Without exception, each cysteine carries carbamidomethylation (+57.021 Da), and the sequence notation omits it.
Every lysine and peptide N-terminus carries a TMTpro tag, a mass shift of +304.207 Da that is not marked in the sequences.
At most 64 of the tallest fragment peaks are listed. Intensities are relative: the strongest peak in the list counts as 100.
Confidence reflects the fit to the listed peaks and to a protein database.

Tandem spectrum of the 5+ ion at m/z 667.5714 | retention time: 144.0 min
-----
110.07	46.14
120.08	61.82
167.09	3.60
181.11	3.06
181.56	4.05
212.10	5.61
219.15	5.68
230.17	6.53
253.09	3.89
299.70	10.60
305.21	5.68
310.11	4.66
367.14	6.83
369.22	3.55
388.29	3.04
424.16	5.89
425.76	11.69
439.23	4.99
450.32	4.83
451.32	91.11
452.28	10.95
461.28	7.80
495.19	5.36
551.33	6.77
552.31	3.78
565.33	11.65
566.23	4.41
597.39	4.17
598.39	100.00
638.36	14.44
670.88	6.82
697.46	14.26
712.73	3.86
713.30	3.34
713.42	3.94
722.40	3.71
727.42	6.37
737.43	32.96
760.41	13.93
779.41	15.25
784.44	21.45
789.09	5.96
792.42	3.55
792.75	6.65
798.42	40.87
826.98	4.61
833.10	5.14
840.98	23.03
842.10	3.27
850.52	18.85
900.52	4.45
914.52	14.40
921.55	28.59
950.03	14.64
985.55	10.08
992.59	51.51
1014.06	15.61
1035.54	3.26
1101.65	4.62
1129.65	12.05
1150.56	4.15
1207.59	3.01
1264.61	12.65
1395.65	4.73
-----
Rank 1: FWVLAAHPNLNLFAAGHDGGMIVFK [99%]
Modifications: only the fixed ones
Elemental formula: C146[13C]14H239N35[15N]4O36S
Monoisotopic mass: 3332.8142 Da
Intensity explained: 83%
Backbone bonds with an ion: 22 of 24
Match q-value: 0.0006
Species: Homo sapiens
Assignments:
- y2, 598.39
- y1, 451.32
- Imm-F, 120.08
- b6, 992.59
- Imm-H, 110.07
- b20^3, 798.42
- b3, 737.43
- b5, 921.55
- b12^2, 840.98
- b11^2, 784.44
- b4, 850.52
- b16^2, 1014.06
- b19^3, 779.41
- b14^2, 950.03
- b2, 638.36
- b13^2, 914.52
- y3, 697.46
- b18^3, 760.41
- b7, 1129.65
- b7^2, 565.33
- b1, 452.28
- y2^2, 299.70
- b15^2, 985.55
- internal-GHDG, 367.14
- b9^2, 670.88
- b10^2, 727.42
- cleaved tag, 305.21
- internal-PN, 212.10
- internal-PNLN, 439.23
- internal-GHD, 310.11
- a7, 1101.65
- internal-HD, 253.09
- internal-PNLNL, 552.31
- b21^3, 842.10

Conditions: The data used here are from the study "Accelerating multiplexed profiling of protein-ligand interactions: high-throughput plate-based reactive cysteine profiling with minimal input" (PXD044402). The analysed material came from Homo sapiens. Conditions of this sample: strain: HEK293T; material: cell lysate; extract: DBIA-labelled cysteine peptides, streptavidin enrichment. Protein cleavage by trypsin. Data were collected with HCD fragmentation on Orbitrap Eclipse.